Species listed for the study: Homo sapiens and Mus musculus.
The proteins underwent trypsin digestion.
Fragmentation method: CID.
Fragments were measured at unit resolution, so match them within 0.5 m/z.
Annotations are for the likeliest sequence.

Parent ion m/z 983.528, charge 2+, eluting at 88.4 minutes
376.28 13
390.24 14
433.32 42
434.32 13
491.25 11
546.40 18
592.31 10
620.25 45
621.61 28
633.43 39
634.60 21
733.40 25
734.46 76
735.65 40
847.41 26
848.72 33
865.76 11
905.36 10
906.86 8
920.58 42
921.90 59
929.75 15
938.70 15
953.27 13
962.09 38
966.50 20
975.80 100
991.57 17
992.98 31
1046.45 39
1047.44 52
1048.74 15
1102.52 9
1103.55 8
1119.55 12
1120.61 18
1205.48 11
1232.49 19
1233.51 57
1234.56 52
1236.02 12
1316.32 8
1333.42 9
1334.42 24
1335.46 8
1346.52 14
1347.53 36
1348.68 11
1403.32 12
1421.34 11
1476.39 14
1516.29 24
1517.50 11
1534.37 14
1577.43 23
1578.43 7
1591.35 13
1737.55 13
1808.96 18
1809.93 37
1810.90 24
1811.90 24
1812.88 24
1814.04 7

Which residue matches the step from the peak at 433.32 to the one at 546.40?
Here the gap is 113.08, a match for leucine or isoleucine (L/I) with its residue mass of 113.08.

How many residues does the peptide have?
13 residues long.

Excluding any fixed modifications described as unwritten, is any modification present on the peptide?
Yes, the peptide carries a TMT 6/10/11-plex tag on the N-terminus, carbamidomethylation on C1 and a TMT 6/10/11-plex tag on K13.

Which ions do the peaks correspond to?
ion	m/z
y1+	376.28
b1+	390.24
y2+	433.32
y2+ M+1	434.32
b2+	491.25
y3+	546.40
a3+	592.31
b3+	620.25
y4+	633.43
y4+ M+1	634.60
b4+	733.40
y5+	734.46
y5+ M+1	735.65
b5+	847.41
y6+	920.58
y7+	991.57
b7+	1046.45
y8-NH3+	1102.52
y8+	1119.55
b8+	1232.49
y9+	1233.51
y9+ M+1	1234.56

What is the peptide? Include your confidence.
(tmt)-C(cam)TELNQAWTSLGK(tmt)
Conf.: firm, 99%

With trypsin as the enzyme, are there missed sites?
The peptide contains none.

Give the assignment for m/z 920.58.
The peak at m/z 920.58 belongs to y6+, i.e. the last 6 residues (WTSLGK), charge 1+.